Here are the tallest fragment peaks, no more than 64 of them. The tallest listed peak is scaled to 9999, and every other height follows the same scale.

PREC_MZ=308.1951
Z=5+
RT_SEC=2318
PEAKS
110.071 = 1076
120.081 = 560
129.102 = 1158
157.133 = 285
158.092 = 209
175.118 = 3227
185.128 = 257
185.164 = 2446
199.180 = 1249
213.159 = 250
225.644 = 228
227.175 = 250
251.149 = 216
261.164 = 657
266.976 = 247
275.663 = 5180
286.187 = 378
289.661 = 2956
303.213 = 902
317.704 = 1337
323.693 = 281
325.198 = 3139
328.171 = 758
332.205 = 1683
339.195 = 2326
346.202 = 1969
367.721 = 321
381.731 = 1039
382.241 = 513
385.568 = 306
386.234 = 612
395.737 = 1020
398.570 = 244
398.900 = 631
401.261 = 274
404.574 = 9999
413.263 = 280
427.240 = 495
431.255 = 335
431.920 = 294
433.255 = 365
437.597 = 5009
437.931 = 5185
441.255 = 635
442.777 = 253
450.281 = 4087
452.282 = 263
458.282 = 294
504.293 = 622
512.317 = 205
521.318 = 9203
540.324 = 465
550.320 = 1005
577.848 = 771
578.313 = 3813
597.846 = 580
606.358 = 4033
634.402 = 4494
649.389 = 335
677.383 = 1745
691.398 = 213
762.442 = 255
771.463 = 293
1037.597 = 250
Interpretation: ILVGNRLHLAFKR
Confidence: secure, 99%
Chemical formula: C71H121N23O15 | Precursor error: -1.4 ppm | Intensity explained: 66% | Bond coverage: 10 of 12 | Measured neutral mass: 1535.939 Da | Order not shown by the fragments: N5-R6
Fragment annotation: 110.071 imm. H, 120.081 imm. F, 157.133 internal-LA-CO, 158.092 y1-NH3, 175.118 y1, 185.128 internal-LA, 185.164 internal-LV-CO, 199.180 a2, 213.159 internal-LV, 225.644 y3++, 227.175 b2, 251.149 internal-LH, 261.164 y4++, 286.187 y2-NH3, 303.213 y2, 317.704 y5++, 328.171 internal-GNR, 385.568 y9+++, 386.234 y6++, 404.574 y10+++, 427.240 internal-VGNR, 433.255 y3-NH3, 437.597 y11+++, 437.931 y11+++ isotope, 441.255 internal-GNRL, 442.777 y7++, 450.281 y3, 452.282 b8++, 504.293 y4-NH3, 512.317 y8-NH3++, 521.318 y4, 577.848 y9++, 597.846 y10-NH3++, 606.358 y10++, 634.402 y5, 771.463 y6

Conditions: Species: Homo sapiens. The proteins underwent trypsin digestion. Fragmentation = HCD.